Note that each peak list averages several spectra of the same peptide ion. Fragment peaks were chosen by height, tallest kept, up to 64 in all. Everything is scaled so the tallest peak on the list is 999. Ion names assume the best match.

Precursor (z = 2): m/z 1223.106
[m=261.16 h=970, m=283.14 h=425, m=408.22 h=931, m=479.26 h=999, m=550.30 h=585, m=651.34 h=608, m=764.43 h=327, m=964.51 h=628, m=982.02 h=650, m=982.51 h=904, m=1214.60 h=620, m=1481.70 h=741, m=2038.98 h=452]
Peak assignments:
y2	261.16
y3	408.22
y4	479.26
y5	550.30
y6	651.34
y7	764.43
y9	964.51
y19++	982.02
b14	1481.70
a2	283.14
precursor-NH3++	1214.60
y19++ M+1	982.51
Likeliest peptide: YFGDGTGVGLRKDDAELTAAFNK
Conf.: 90%
Other candidates: none close
Theoretical neutral mass: 2444.1972 Da | Bond coverage: 8 of 22 | Organism: Escherichia coli | Stretches of unproven order: Y1-D4, G5-D14, A15-E16, N22-K23

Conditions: Source species: Escherichia coli. Spectra were acquired by HCD fragmentation.